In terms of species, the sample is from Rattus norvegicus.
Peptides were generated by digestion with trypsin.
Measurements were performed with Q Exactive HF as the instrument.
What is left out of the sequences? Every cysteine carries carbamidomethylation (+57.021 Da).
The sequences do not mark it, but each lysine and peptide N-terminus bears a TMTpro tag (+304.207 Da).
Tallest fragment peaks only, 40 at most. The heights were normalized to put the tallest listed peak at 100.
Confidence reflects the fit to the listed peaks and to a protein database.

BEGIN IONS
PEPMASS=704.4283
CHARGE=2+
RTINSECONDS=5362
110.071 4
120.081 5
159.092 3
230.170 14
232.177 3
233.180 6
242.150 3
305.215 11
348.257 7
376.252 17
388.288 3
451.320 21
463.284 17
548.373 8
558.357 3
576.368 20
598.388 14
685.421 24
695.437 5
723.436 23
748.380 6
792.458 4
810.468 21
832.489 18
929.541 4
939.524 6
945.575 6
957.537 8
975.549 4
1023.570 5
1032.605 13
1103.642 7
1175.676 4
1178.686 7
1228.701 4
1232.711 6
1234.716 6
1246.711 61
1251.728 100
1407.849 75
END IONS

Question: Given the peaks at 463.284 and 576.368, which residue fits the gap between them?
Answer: A difference of 113.084 is observed; it matches leucine or isoleucine (L/I), residue mass 113.084.

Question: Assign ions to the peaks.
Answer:
451.320 → y1 +K
598.388 → y2 +F
685.421 → y3 +S
832.489 → y4 +F
945.575 → y5 +L
1032.605 → y6 +S
376.252 → b1 +A
463.284 → b2 +S
576.368 → b3 +L
723.436 → b4 +F
810.468 → b5 +S
957.537 → b6 +F
558.357 → b3-H2O
792.458 → b5-H2O
939.524 → b6-H2O
348.257 → a1
548.373 → a3
695.437 → a4
929.541 → a6
1407.849 → p
120.081 → F immonium
305.215 → tag ion

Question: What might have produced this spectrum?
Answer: ASLFSFK
Probability: 0.99

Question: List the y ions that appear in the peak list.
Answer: y1, y2, y3, y4, y5 and y6.

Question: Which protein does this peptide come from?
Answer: RCG26977, isoform CRA_b (rCG_26977, A6HLX6), residues 575 to 581; it is shared, with other genes numbering 1.

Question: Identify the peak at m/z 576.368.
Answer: At m/z 576.368 the ion is b3, which denotes the first 3 residues (ASL), charge 1+.

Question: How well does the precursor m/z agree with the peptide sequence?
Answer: theoretical_mz=704.4282; error=+0.1 ppm.